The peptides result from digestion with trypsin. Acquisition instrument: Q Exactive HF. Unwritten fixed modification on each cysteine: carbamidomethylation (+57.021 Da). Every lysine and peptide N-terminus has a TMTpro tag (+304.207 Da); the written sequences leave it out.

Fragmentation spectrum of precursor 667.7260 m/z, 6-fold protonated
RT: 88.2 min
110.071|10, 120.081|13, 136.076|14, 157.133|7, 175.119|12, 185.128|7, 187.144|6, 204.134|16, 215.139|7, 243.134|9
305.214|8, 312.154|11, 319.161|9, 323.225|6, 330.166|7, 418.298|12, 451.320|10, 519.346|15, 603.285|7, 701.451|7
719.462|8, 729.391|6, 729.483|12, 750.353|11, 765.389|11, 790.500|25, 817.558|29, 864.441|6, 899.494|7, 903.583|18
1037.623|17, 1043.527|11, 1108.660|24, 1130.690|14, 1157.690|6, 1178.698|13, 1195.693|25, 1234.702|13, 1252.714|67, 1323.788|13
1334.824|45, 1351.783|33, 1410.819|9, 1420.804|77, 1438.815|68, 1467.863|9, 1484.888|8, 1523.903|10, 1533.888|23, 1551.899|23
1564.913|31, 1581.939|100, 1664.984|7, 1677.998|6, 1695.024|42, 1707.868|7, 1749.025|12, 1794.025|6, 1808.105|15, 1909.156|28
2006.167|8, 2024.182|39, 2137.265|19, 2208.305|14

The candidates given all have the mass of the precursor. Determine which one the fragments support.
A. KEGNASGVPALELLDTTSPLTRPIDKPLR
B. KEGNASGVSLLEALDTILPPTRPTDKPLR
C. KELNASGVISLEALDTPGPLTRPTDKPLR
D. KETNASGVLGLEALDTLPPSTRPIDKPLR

Option B, KEGNASGVSLLEALDTILPPTRPTDKPLR. Matched fragment ions of the b and y series: 7 for A, 20 for B, 3 for C and 2 for D.

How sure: confident
Ion assignments: 1581.94 is y11, 1420.80 is b9-H2O, 1438.82 is b9, 1252.71 is b7, 1695.02 is y12, 2024.18 is y15, 1351.78 is b8, 1564.91 is y11-NH3, 817.56 is y4, 1909.16 is y14, 1195.69 is b6, 1108.66 is b5, 1551.90 is b10, 1533.89 is b10-H2O, 2137.27 is y16, 1037.62 is b4, 1808.11 is y13, 1130.69 is y7, 2208.31 is y17, 1323.79 is a8, 1234.70 is b7-H2O, 175.12 is y1, 312.15 is int LDT-H2O, 1523.90 is a10, 1410.82 is a9, 1467.86 is y10-NH3, 243.13 is int LE, 1484.89 is y10, 2006.17 is y15-H2O, 305.21 is intact tag, 157.13 is int AL-CO, 215.14 is int TI, 330.17 is int LDT, 185.13 is int AL, 1664.98 is b11, 1678.00 is y12-NH3, 187.14 is int TI-CO, 1794.03 is b12